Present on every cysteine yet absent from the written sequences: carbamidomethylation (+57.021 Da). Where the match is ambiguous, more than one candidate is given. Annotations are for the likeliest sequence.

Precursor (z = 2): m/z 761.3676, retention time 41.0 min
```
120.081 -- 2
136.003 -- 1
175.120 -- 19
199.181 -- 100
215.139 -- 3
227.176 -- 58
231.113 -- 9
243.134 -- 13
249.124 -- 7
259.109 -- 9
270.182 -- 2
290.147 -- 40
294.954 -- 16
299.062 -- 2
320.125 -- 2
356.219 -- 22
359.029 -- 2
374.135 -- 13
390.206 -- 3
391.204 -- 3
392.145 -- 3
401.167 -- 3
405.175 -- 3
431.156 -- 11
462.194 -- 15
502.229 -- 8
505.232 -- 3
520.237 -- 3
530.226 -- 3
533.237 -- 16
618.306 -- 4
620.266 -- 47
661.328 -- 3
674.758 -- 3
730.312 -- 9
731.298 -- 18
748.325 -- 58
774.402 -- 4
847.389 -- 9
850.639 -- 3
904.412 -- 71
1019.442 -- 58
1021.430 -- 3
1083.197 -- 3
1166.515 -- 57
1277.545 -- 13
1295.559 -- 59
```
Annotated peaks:
  120.081 immonium F
  175.120 y(1)
  199.181 a(2)
  215.139 int IE-CO
  227.176 b(2)
  243.134 int IE
  290.147 y(2)
  320.125 int FDG
  356.219 b(3)
  374.135 int EFD-H2O
  390.206 int IEF
  392.145 int EFD
  405.175 y(3)
  462.194 y(4)
  505.232 int IEFD
  533.237 y(5)
  618.306 b(5)
  620.266 y(6)
  730.312 y(7)-H2O
  731.298 y(7)-NH3
  748.325 y(7)
  774.402 b(7)
  847.389 y(8)
  904.412 y(9)
  1019.442 y(10)
  1166.515 y(11)
  1277.545 y(12)-H2O
  1295.559 y(12)
Likeliest peptide: LIEFDGVQSAGDDR
Match confidence: 0.99
Mods: none
Error: +6.5 ppm
Backbone bonds with an ion: 12 of 13
Organism: Homo sapiens
Observed mass: 1520.721 Da

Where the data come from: This sample is of Homo sapiens origin. MS/MS fragmentation: HCD.